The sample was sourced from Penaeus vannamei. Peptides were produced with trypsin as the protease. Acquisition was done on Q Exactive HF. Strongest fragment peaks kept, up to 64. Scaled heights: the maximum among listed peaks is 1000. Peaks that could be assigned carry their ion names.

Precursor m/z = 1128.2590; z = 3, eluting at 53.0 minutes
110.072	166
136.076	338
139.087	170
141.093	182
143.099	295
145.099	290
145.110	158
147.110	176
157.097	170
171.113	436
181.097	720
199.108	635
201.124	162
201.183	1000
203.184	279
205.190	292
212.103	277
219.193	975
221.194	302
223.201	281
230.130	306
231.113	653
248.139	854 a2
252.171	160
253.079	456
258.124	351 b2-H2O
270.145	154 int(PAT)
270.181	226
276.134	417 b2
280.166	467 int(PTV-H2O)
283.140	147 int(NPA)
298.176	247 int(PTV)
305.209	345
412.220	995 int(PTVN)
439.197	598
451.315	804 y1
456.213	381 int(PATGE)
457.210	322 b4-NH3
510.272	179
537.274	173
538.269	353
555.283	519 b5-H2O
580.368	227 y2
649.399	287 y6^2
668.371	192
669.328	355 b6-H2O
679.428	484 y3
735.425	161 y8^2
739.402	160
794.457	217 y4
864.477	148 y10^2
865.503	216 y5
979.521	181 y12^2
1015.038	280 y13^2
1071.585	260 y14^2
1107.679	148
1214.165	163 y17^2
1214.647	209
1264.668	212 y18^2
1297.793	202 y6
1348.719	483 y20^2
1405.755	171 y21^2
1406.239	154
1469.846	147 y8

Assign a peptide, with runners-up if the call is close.
  QFPTVNPATGEVIAMVEEGDK(itraq8)ADVEK(itraq8)	near certain, 99%

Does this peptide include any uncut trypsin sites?
Cleavage did not occur after K21; the total is 1.

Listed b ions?
b2.